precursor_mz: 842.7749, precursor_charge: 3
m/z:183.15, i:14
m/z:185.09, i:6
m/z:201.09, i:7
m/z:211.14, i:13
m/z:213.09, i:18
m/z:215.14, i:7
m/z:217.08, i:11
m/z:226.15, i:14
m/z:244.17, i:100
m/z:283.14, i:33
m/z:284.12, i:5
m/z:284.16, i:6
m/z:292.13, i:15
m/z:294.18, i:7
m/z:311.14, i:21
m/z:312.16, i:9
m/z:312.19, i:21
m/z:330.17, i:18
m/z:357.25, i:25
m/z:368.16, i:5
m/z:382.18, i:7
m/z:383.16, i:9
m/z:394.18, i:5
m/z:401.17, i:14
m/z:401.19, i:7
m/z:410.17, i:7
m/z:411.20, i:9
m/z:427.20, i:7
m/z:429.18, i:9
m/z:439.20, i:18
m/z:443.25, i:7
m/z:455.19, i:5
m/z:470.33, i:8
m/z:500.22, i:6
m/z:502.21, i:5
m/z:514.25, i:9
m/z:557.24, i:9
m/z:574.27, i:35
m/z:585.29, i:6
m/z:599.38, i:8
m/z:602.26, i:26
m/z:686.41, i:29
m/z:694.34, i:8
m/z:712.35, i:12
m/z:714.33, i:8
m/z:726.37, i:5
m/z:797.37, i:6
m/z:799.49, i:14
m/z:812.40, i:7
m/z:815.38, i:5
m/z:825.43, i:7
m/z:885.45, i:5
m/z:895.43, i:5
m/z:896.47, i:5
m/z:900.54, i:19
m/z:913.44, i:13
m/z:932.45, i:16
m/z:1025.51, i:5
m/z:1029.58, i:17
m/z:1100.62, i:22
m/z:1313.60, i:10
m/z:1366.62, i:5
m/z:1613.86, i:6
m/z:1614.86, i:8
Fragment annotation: 244.17 [y2] | 357.25 [y3] | 470.33 [y4] | 599.38 [y5] | 686.41 [y6] | 799.49 [y7] | 900.54 [y8] | 1029.58 [y9] | 1100.62 [y10] | 1613.86 [y15] | 311.14 [b2] | 382.18 [b3] | 439.20 [b4] | 602.26 [b5] | 812.40 [b7] | 913.44 [b8] | 1313.60 [b12] | 226.15 [y2-H2O] | 895.43 [b8-H2O] | 283.14 [a2] | 411.20 [a4] | 574.27 [a5] | 885.45 [a8] | 183.15 [internal PI-CO] | 185.09 [internal PS] | 201.09 [internal AE] | 211.14 [internal PI] | 215.14 [internal IT] | 217.08 [internal SE] | 292.13 [internal YAG] | 294.18 [internal PIT-H2O] | 312.16 [internal SEI-H2O] | 312.19 [internal PIT] | 330.17 [internal SEI] | 401.17 [internal PSSE] | 443.25 [internal LSEL] | 455.19 [internal YAGY] | 514.25 [internal PSSEI] | 585.29 [internal PSSEIA] | 1614.86 [y15 M+1]
Ranked matches: {"FYAGYPITPSSEIAETLSELLPK": "almost certain"}
Chemical formula: C118H180N24O37
Calculated monoisotopic mass: 2525.2941 Da
Mass error: +3.5 ppm
Cleavages seen: 16 of 22
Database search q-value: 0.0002
Species: Coprothermobacter proteolyticus
Measured neutral mass: 2525.303 Da

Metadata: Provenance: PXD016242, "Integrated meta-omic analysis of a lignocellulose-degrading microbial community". The digest was prepared with trypsin. The fragmentation method was HCD, and the measurements were made on Q Exactive.